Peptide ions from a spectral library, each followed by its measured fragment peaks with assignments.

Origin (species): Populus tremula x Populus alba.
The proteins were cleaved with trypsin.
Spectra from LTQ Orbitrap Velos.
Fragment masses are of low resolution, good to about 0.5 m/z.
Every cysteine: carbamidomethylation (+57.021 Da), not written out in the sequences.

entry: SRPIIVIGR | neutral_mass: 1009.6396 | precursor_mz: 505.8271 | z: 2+
158.10 | 2 / 172.07 | 2 / 175.18 | 2 y1 / 183.18 | 2 / 185.09 | 2 /
210.36 | 2 / 221.08 | 2 / 223.05 | 4 / 226.08 | 3 / 227.15 | 30 b2-NH3 /
228.12 | 1 / 244.12 | 19 b2 / 245.05 | 2 / 281.10 | 6 / 282.09 | 8 /
283.07 | 21 / 301.17 | 3 / 305.40 | 2 / 324.25 | 3 b3-NH3 / 326.19 | 2 /
345.24 | 4 y3 / 384.35 | 10 y7++ / 392.30 | 3 / 414.65 | 6 / 416.17 | 3 /
417.07 | 6 / 418.11 | 5 / 444.39 | 13 y4 / 445.75 | 7 / 486.93 | 8 /
488.05 | 12 / 489.11 | 9 / 490.07 | 11 / 490.89 | 13 / 495.82 | 12 /
496.95 | 16 p-H2O++ / 497.87 | 7 / 550.36 | 3 b5-NH3 / 557.44 | 12 y5 / 558.42 | 4 y5 M+1 /
566.08 | 3 / 567.38 | 8 b5 / 582.33 | 4 / 635.36 | 3 / 638.68 | 3 /
643.87 | 4 / 656.56 | 4 / 666.53 | 7 b6 / 667.49 | 3 b6 M+1 / 678.46 | 3 /
683.33 | 4 / 751.57 | 11 a7 / 767.62 | 100 y7 / 768.54 | 47 y7 M+1 / 769.54 | 8 /
778.77 | 2 / 779.62 | 8 b7 / 780.40 | 4 / 836.63 | 5 b8 / 837.68 | 5 /
854.78 | 2 / 855.77 | 3 / 889.54 | 1 / 896.65 | 2
P(correct): 0.99

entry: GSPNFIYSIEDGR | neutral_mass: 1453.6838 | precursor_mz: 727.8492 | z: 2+
232.17 | 2 / 290.18 | 1 / 338.31 | 1 / 347.22 | 1 y3 / 354.16 | 1 /
386.36 | 2 / 407.24 | 1 / 427.24 | 2 / 468.27 | 3 / 472.40 | 3 /
476.27 | 7 y4 / 477.58 | 2 / 485.31 | 2 b5-H2O / 486.23 | 3 b5-NH3 / 495.50 | 2 /
503.27 | 5 b5 / 571.29 | 3 y5-H2O / 581.40 | 7 / 589.37 | 6 y5 / 598.39 | 8 b6-H2O /
599.35 | 7 / 616.28 | 7 b6 / 647.21 | 8 / 656.05 | 100 y11++ / 656.90 | 6 /
674.38 | 8 / 676.42 | 23 y6 / 677.31 | 6 y6 M+1 / 682.98 | 8 / 692.09 | 5 /
761.48 | 4 b7-H2O / 762.45 | 6 b7-NH3 / 779.51 | 7 b7 / 781.45 | 1 / 801.56 | 2 /
822.56 | 2 / 839.48 | 36 y7 / 840.47 | 10 y7 M+1 / 848.69 | 2 / 859.95 | 1 /
866.40 | 2 / 874.61 | 1 / 881.32 | 2 / 941.38 | 2 / 944.65 | 2 /
948.86 | 1 / 952.59 | 19 y8 / 953.62 | 10 y8 M+1 / 961.63 | 3 b9-H2O / 970.78 | 1 /
984.09 | 2 / 1011.64 | 2 / 1027.62 | 1 / 1038.82 | 1 / 1041.18 | 2 /
1080.58 | 2 / 1099.75 | 4 y9 / 1100.74 | 3 y9 M+1 / 1118.67 | 1 / 1129.80 | 1 /
1139.74 | 2 / 1196.78 | 1 / 1213.70 | 3 y10 / 1223.73 | 2 b11
P(correct): 0.99

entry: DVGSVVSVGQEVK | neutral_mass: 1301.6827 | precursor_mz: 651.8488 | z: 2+
215.11 | 8 b2 / 221.05 | 8 / 272.16 | 8 b3 / 274.16 | 8 / 284.22 | 8 /
302.21 | 7 / 319.35 | 7 / 329.24 | 8 / 341.17 | 25 b4-H2O / 355.10 | 19 /
359.20 | 17 b4 / 372.27 | 12 / 412.21 | 27 / 429.21 | 18 / 430.20 | 17 /
439.13 | 14 / 440.15 | 40 b5-H2O / 458.29 | 18 b5 / 462.29 | 19 / 489.36 | 18 /
560.42 | 100 y5 / 561.47 | 38 y5 M+1 / 581.10 | 53 / 606.95 | 45 / 608.19 | 77 /
615.08 | 50 / 615.94 | 55 / 617.12 | 57 / 621.06 | 41 / 623.07 | 39 /
692.36 | 18 / 725.56 | 24 b8-H2O / 729.42 | 17 y7-NH3 / 743.49 | 16 b8 / 745.22 | 12 /
746.47 | 95 y7 / 747.49 | 19 y7 M+1 / 782.86 | 11 / 810.36 | 11 / 825.44 | 11 /
828.71 | 33 / 839.59 | 13 / 845.55 | 79 y8 / 846.53 | 48 y8 M+1 / 897.70 | 13 /
905.62 | 11 / 919.82 | 9 / 929.57 | 18 / 942.50 | 11 / 944.76 | 16 y9 /
986.92 | 10 / 993.70 | 9 / 1000.59 | 21 / 1001.46 | 9 / 1002.51 | 8 /
1026.53 | 18 / 1028.75 | 10 / 1071.68 | 9 y11-NH3 / 1088.64 | 20 y11 / 1089.86 | 14 /
1097.63 | 12 / 1156.72 | 12 b12 / 1204.86 | 8 / 1215.86 | 7
P(correct): 0.99

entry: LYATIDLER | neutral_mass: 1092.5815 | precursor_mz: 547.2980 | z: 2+
175.08 | 4 y1 / 202.14 | 8 / 229.09 | 3 / 249.07 | 31 a2 / 262.14 | 3 /
277.13 | 25 b2 / 288.23 | 4 / 302.12 | 3 / 305.17 | 3 / 336.25 | 4 /
346.10 | 9 / 348.11 | 9 b3 / 369.15 | 4 / 400.30 | 11 y7-H2O++ or y3-NH3 / 401.30 | 7 /
417.20 | 10 y3 / 420.58 | 9 / 429.29 | 18 / 431.26 | 10 b4-H2O / 449.10 | 10 b4 /
461.67 | 13 / 481.93 | 21 y8-H2O++ / 490.50 | 11 / 502.44 | 28 / 503.53 | 14 /
510.97 | 19 / 515.34 | 16 y4-NH3 / 516.42 | 15 / 562.50 | 5 / 588.52 | 4 /
604.39 | 4 / 613.49 | 3 / 616.55 | 4 / 622.19 | 4 / 643.51 | 6 /
645.37 | 23 y5 / 646.44 | 5 y5 M+1 / 673.47 | 4 / 679.41 | 3 / 698.48 | 3 /
704.19 | 4 / 719.46 | 4 / 734.46 | 3 / 746.44 | 29 y6 / 747.55 | 7 y6 M+1 /
754.53 | 3 / 764.39 | 3 / 799.46 | 16 y7-H2O / 800.48 | 5 / 805.50 | 4 /
817.50 | 100 y7 / 818.46 | 35 y7 M+1 / 819.50 | 4 / 833.56 | 4 / 849.69 | 4 /
858.60 | 7 / 862.47 | 3 / 877.44 | 4 / 890.62 | 3 / 901.51 | 3 b8-H2O /
960.58 | 3 / 961.63 | 3 / 962.54 | 3 y8-H2O / 980.58 | 3 y8
P(correct): 0.99